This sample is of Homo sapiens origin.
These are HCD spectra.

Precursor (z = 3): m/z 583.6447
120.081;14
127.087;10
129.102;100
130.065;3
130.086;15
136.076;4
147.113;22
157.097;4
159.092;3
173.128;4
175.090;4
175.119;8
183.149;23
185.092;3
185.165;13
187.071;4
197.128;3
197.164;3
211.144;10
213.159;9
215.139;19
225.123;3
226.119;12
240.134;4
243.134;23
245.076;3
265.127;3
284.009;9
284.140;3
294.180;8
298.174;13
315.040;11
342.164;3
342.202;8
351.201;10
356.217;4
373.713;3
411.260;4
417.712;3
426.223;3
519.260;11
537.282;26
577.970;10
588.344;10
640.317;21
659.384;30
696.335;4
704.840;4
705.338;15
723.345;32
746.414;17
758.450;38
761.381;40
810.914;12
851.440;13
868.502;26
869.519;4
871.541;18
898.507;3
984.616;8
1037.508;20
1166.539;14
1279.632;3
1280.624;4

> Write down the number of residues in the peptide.
Length: 15 residues.

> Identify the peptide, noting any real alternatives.
KVLELEGEKGEWGFK
Match confidence: almost certain, 99%
Could also be: none close

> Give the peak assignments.
147.113: y_1 +K, 294.180: y_2 +F, 351.201: y_3 +G, 537.282: y_4 +W, 723.345: y_6 +GE, 851.440: y_7 +K, 426.223: y_7++, 1037.508: y_9 +GE, 519.260: y_9++, 1166.539: y_10 +E, 1279.632: y_11 +L, 640.317: y_11++, 704.840: y_12++ +E, 761.381: y_13++ +L, 810.914: y_14++ +V, 129.102: y_1-H2O, 130.086: y_1-NH3, 705.338: y_6-H2O, 417.712: y_7-NH3++, 696.335: y_12-NH3++, 211.144: b_2-NH3, 577.970: precursor-NH3+++, 342.202: int(VLE), 356.217: int(LEL), 120.081: immonium F, 159.092: immonium W

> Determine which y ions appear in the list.
y1, y2, y3, y4, y6, y7, y9, y10, y11, y12, y13 and y14.